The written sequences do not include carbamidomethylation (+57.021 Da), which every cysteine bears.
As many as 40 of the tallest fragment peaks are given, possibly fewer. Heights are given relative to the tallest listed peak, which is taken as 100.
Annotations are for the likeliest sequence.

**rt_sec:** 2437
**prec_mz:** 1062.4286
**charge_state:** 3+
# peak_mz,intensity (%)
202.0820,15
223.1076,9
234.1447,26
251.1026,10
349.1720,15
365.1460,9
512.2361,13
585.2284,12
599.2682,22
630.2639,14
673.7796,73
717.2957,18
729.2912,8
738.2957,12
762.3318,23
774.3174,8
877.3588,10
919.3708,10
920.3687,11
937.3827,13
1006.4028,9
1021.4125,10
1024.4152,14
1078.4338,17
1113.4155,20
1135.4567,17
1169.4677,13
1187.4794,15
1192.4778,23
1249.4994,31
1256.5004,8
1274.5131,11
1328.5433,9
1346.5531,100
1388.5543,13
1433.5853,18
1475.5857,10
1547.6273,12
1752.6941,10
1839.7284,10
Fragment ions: 234.14 y2 +SK; 349.17 y3 +D; 512.24 y4 +Y; 599.27 y5 +S; 762.33 y6 +Y; 877.36 y7 +D; 1021.41 y9 +GS; 1078.43 y10 +G; 1135.46 y11 +G; 1192.48 y12 +G; 1249.50 y13 +G; 1346.55 y14 +P; 673.78 y14++; 1433.59 y15 +S; 717.30 y15++; 1547.63 y16 +N; 630.26 b6; 774.32 b8 +GS; 937.38 b9 +Y; 1024.42 b10 +S; 1187.48 b11 +Y; 1274.51 b12 +S; 1388.55 b13 +N; 1475.59 b14 +S; 738.30 b14++; 1752.69 b16 +YN; 1839.73 b17 +S; 920.37 b17++; 1328.54 y14-H2O; 919.37 b9-H2O; 1006.40 b10-H2O; 1169.47 b11-H2O; 1256.50 b12-H2O; 729.29 b14-H2O++; 202.08 int(SN); 223.11 int(YS-CO); 251.10 int(YS); 365.15 int(YSN)
What it could be:
  GYSHGQGSYSYSNSYNSPGGGGGSDYSYDSK 99%
Chemical formula: C135H181N37O54; Backbone bonds with an ion: 22 of 30; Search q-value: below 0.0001; Protein match: Interleukin enhancer-binding factor 3 isoform X1 (Ilf3, A0A9J7FV24); Position in protein: 799-829; Species: Cricetulus griseus; Residues the ladder does not order: G1-Q6, G7-S8, G23-S24, S30-K31

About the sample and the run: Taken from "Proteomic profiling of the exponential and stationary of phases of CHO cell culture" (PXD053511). The sample analysed here came from Cricetulus griseus. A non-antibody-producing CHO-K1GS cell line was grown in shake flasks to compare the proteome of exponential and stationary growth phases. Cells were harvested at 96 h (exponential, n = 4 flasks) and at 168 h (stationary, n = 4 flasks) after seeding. Recorded for this sample: strain: CHO-K1GS (non-antibody producing); material: cell pellet; medium: CD FortiCHO with 4 mM L-glutamine; treatment: cycloheximide before harvest; dose: 100 µg/ml for 5 min; time: 96 h (exponential phase). Proteolysis was carried out with trypsin. Mass spectrometer: Orbitrap Eclipse. Fragmentation method: HCD.